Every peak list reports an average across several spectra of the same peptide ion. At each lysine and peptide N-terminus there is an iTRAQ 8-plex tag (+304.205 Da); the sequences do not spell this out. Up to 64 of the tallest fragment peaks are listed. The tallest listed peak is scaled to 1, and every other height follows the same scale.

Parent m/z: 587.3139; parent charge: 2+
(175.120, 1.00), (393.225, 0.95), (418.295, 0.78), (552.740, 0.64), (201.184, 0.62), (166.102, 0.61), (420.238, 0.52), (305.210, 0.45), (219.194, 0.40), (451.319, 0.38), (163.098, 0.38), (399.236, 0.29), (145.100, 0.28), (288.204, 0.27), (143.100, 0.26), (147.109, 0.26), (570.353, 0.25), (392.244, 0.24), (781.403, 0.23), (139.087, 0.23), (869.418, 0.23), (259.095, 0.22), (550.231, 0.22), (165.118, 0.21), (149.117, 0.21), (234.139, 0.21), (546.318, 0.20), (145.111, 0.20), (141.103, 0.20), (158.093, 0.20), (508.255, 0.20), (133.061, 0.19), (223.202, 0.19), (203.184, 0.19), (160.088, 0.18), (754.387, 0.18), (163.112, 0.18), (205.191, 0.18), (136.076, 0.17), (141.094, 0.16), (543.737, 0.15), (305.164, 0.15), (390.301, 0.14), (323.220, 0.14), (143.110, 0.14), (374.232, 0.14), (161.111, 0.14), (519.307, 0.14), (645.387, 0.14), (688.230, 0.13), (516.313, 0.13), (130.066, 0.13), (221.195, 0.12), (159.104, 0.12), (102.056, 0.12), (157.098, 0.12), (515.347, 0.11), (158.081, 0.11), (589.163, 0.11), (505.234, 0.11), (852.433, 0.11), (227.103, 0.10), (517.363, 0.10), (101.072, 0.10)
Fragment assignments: y1 +R = 175.120; y3 +AF = 393.225; y4 +N(deam) = 508.255; y6 +VF = 754.387; b1 +D = 420.238; b2 +V = 519.307; b4 +FN(deam) = 781.403; b5 +A = 852.433; y1-NH3 = 158.093; y2-NH3 = 305.164; a1 = 392.244; tag ion = 305.210
Peptide call: DVFN(deam)AFR [99%]
PTMs: deamidation on N4; Chemical formula: C47[13C]7H80N13[15N]O15; Calculated monoisotopic mass: 1172.6133 Da; Backbone bonds with an ion: 6 of 6; Protein's organism: Escherichia coli; Order not fixed by the main ion series: none

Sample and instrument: The sample was obtained from Escherichia coli. The fragmentation method was HCD.